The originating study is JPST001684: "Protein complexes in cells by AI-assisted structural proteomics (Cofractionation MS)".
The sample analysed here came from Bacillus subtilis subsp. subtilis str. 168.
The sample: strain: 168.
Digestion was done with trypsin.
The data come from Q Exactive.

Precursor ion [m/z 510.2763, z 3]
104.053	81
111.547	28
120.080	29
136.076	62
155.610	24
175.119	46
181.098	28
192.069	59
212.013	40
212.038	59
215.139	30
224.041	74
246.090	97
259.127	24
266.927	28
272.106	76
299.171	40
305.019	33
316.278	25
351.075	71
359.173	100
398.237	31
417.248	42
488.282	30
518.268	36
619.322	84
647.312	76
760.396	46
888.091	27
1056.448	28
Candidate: MNLIPTVIEQTNR
Estimated confidence: 0.99
Modified residues: none
Chemical formula: C65H113N19O21S
Theoretical neutral mass: 1527.8079 Da
Bonds covered: 6 of 12
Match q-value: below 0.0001
Protein: ATP-dependent Clp protease proteolytic subunit (clpP, P80244)
Taxon: Bacillus subtilis
Precursor neutral mass: 1527.807 Da
Order taken from the database: M1-N2, I4-V7, Q10-N12
Peak annotations:
104.053	81 = immonium M
111.547	28 = unknown
120.080	29 = unknown
136.076	62 = unknown
155.610	24 = unknown
175.119	46 = y1+
181.098	28 = unknown
192.069	59 = unknown
212.013	40 = unknown
212.038	59 = unknown
215.139	30 = unknown
224.041	74 = unknown
246.090	97 = b2+
259.127	24 = unknown
266.927	28 = unknown
272.106	76 = unknown
299.171	40 = unknown
305.019	33 = unknown
316.278	25 = unknown
351.075	71 = unknown
359.173	100 = b3+
398.237	31 = unknown
417.248	42 = unknown
488.282	30 = unknown
518.268	36 = y4+
619.322	84 = unknown
647.312	76 = y5+
760.396	46 = y6+
888.091	27 = unknown
1056.448	28 = unknown